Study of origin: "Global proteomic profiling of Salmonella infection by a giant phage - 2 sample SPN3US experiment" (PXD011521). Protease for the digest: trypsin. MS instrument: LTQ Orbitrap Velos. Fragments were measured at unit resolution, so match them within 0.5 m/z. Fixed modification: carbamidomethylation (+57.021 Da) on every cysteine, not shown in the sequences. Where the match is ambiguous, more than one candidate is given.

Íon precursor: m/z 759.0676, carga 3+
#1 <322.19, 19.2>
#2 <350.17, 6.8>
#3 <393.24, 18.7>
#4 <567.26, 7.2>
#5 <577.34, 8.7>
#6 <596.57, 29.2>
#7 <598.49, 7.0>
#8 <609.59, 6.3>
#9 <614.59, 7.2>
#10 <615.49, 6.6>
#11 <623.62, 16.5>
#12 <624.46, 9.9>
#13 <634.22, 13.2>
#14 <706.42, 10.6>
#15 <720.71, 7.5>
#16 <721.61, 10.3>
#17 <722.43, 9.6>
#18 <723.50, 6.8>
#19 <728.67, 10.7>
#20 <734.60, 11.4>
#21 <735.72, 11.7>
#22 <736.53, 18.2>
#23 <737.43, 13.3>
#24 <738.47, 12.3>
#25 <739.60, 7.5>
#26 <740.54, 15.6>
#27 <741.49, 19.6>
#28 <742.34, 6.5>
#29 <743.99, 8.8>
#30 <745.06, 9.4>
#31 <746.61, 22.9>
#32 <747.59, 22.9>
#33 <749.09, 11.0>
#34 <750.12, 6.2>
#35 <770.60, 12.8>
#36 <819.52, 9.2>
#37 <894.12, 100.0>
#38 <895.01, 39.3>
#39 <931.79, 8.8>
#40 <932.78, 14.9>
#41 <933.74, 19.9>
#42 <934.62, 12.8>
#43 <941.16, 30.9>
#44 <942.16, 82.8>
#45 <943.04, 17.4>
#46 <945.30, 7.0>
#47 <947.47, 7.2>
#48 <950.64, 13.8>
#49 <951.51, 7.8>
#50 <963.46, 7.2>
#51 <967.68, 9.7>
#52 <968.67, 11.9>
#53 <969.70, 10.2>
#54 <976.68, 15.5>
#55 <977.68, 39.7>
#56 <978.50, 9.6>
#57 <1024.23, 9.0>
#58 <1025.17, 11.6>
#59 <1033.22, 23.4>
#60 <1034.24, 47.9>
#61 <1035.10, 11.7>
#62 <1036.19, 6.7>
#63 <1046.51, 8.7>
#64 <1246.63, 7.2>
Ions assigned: -
Rank 1: not identified
Measured neutral mass: 2274.181 Da